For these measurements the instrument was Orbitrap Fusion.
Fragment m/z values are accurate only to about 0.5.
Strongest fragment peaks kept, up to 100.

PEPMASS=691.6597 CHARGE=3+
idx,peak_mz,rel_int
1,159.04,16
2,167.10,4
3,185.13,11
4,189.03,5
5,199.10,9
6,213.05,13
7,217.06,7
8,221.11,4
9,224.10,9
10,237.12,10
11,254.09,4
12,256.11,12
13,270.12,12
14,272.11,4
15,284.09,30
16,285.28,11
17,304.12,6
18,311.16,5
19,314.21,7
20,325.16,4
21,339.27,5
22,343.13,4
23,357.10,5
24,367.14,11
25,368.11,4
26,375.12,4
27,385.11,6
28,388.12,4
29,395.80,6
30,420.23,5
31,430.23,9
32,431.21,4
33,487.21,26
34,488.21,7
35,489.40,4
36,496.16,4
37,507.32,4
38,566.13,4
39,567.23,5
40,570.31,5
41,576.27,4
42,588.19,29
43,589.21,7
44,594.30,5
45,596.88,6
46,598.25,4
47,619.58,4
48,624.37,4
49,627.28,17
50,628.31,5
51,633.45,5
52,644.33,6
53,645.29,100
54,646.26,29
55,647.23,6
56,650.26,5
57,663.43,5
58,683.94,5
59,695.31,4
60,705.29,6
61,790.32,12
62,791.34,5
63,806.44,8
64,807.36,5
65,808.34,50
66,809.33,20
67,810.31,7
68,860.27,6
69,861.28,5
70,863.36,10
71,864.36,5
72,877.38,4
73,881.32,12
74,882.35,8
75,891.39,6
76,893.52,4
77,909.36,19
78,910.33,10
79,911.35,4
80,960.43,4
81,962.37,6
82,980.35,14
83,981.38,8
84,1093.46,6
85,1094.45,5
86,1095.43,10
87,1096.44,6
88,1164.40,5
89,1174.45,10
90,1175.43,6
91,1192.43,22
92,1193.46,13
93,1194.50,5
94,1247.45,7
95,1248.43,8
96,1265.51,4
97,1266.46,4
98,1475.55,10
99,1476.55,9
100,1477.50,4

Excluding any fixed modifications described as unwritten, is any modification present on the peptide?
Affirmative: a heavy SILAC label on K6 and a heavy SILAC label on R20.

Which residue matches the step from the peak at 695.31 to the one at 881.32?
Difference 186.01, in line with tryptophan (W) (residue mass 186.08).

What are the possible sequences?
ASESSK(+8)PWPDATYGTGSASR(+10), probability 99%

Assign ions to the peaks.
y1-H2O at 167.10, y1 at 185.13, y2-H2O at 254.09, b3-H2O at 270.12, y2 at 272.11, y3-H2O at 325.16, y3 at 343.13, b4-H2O at 357.10, b4 at 375.12, y4 at 430.23, y5 at 487.21, y5 isotope at 488.21, y6 at 588.19, y6 isotope at 589.21, y12^2 at 596.88, b6 at 598.25, y7-H2O at 627.28, y7 at 645.29, y7 isotope at 646.26, b7 at 695.31, y8-H2O at 790.32, y15^2 at 806.44, y8 at 808.34, y8 isotope at 809.33, b8-H2O at 863.36, b8 at 881.32, b8 isotope at 882.35, y9-H2O at 891.39, y17^2 at 893.52, y9 at 909.36, y9 isotope at 910.33, b9-H2O at 960.43, y10-H2O at 962.37, y10 at 980.35, y10 isotope at 981.38, b10 at 1093.46, b10 isotope at 1094.45, y11 at 1095.43, y11 isotope at 1096.44, b11 at 1164.40, y12-H2O at 1174.45, y12 at 1192.43, y12 isotope at 1193.46, b12 at 1265.51, b12 isotope at 1266.46, y14 at 1475.55, y14 isotope at 1476.55

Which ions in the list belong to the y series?
y1, y2, y3, y4, y5, y6, y7, y8, y9, y10, y11, y12, y14, y15 and y17.